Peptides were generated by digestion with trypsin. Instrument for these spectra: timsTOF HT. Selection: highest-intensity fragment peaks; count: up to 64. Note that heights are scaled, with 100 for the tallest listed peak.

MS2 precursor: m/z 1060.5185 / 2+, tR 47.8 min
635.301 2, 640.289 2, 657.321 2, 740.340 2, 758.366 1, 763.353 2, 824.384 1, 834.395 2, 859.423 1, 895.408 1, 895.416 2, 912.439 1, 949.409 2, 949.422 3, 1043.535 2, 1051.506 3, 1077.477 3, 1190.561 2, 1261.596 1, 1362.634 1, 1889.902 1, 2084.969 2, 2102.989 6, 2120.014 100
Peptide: QTADQLTTAIQDAQNDSATK [0.90]
Modified residues: none | Theoretical neutral mass: 2119.0029 Da | Cleavages seen: 9 of 19 | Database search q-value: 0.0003 | Stretches of unproven order: Q1-L6, N15-K20
Fragment assignments: {"635.301": "y6", "640.289": "b6-NH3", "657.321": "b6", "758.366": "b7", "763.353": "y7", "834.395": "y8", "859.423": "b8", "912.439": "b9-H2O", "949.422": "y9", "1043.535": "b10", "1051.506": "p-H2O++", "1077.477": "y10", "1190.561": "y11", "1261.596": "y12", "1362.634": "y13", "2120.014": "p"}